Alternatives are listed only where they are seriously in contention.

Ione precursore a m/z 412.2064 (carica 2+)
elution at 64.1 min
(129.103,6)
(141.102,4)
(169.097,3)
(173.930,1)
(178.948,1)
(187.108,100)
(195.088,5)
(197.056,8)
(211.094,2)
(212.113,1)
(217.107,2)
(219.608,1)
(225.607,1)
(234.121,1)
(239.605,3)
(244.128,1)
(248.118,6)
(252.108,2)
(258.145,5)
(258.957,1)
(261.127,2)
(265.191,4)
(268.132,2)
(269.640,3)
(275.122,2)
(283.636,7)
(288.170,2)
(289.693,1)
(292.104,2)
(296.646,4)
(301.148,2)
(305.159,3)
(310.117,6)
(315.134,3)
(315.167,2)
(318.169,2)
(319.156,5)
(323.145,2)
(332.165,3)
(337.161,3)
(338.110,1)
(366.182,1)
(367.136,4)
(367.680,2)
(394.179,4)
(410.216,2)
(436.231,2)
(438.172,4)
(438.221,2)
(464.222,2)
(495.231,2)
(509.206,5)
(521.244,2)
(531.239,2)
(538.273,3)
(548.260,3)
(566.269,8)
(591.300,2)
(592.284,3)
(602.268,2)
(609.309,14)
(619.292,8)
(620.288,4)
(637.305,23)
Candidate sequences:
1. SVNYRNA - 0.70
2. other - 0.30
Interpreted peaks:
m/z 169.097: b2-H2O
m/z 187.108: b2
m/z 301.148: b3
m/z 319.156: y5²⁺
m/z 367.680: b6²⁺
m/z 464.222: b4
m/z 548.260: internal-NYRN
m/z 620.288: y5-NH3
m/z 637.305: y5

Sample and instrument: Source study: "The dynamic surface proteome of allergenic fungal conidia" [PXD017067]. Recorded for this sample: strain: CEA10; material: resting conidia. The proteins were cleaved with trypsin. For these measurements the instrument was Q Exactive.